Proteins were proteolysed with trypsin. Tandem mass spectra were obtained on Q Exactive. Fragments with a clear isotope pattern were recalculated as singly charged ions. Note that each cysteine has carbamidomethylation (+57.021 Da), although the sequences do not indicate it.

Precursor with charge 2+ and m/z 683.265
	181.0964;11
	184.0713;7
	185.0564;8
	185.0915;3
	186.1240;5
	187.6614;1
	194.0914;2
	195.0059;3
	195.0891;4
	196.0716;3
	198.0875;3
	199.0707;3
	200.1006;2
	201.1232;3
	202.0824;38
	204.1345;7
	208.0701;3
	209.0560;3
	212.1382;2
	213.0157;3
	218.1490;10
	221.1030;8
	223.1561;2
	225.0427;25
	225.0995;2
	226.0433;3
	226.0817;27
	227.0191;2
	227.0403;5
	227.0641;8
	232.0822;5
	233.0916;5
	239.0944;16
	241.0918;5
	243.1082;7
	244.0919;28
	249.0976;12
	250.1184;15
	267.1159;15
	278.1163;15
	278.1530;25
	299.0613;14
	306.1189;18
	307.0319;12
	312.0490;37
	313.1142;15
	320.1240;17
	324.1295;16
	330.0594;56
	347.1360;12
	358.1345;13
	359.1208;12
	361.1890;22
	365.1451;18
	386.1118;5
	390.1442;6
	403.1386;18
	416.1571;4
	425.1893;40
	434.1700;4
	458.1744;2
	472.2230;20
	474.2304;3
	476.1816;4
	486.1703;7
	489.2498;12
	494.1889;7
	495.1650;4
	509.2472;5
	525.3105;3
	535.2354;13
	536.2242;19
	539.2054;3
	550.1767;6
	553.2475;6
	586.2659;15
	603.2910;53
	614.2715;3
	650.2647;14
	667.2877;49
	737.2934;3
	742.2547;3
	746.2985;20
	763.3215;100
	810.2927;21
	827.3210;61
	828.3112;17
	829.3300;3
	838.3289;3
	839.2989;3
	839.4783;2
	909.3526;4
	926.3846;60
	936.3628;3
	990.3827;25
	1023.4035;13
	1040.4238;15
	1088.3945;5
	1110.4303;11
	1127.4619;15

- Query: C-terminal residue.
  K, lysine.

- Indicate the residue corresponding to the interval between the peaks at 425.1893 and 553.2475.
  The distance between the peaks is 128.0582, which fits the residue mass of glutamine (Q), 128.0586.

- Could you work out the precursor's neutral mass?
  Taking the proton mass 1.00728 off the m/z and then multiplying by 2 gives 1364.515 Da.

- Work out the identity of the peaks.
  y2 +MK 278.1530, y3 +M[Oxidation] 425.1893, y4 +Q 553.2475, y5 +N 667.2877, y6 +C 827.3210, y7 +Y 990.3827, b5 539.2054, y3-CH4SO 361.1890, y4-CH4SO 489.2498, y4-H2O 535.2354, y4-NH3 536.2242, y5-CH4SO 603.2910, y5-NH3 650.2647, y6-CH4SO 763.3215, y6-NH3 810.2927, y7-CH4SO 926.3846, y8-CH4SO 1040.4238, y9-CH4SO 1127.4619, b3-H2O 244.0919, b4-H2O 358.1345, b4-NH3 359.1208, SNY-H2O internal 347.1360, SNY internal 365.1451, NQM[Oxidation] internal 390.1442, CNQ internal 403.1386, CNQM[Oxidation] internal 550.1767

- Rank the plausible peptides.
  - SSSNYCNQM[Oxidation]MK - 0.95